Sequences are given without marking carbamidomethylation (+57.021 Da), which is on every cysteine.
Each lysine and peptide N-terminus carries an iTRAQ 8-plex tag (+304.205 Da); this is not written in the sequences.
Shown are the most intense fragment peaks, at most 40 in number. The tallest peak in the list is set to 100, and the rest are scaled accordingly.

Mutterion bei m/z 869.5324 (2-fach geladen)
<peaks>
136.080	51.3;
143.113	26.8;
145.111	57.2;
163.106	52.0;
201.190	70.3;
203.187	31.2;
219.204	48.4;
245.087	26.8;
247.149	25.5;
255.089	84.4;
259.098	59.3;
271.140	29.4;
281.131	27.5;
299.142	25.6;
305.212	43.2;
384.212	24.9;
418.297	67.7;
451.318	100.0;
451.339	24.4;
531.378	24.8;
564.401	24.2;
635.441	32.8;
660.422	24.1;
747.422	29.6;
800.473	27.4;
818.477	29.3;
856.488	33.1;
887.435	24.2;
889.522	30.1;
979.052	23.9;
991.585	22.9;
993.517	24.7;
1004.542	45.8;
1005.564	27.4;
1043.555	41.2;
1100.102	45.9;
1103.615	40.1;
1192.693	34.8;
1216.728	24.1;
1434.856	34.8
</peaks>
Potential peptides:
1. LLESAADVIAK, 0.99
PTMs: only the fixed ones | Calculated mass: 1737.0498 Da | Matched intensity: 32% | Bond coverage: 9 of 10 | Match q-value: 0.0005 | Source protein: AP-4 complex subunit epsilon (Ahy_Scaffold1g107287, A0A444WV44) | Species: Arachis hypogaea | Observed mass: 1737.050 Da
What each peak is:
  305.212 whole tag
  418.297 b1+
  451.318 y1+
  531.378 b2+
  635.441 y3+
  660.422 b3+
  800.473 b5-H2O+
  818.477 b5+
  889.522 b6+
  1004.542 b7+
  1103.615 b8+
  1216.728 b9+

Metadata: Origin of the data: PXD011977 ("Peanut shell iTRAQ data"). The sample comes from Arachis hypogaea. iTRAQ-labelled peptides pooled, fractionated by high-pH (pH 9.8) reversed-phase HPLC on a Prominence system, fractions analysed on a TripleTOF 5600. Sample details: run type: fraction series; material: shell; extract: high-pH reversed-phase peptide fraction; itraq channels: mixed treatment conditions. Proteolysis was carried out with trypsin. Measurements were performed with TripleTOF 5600 as the instrument.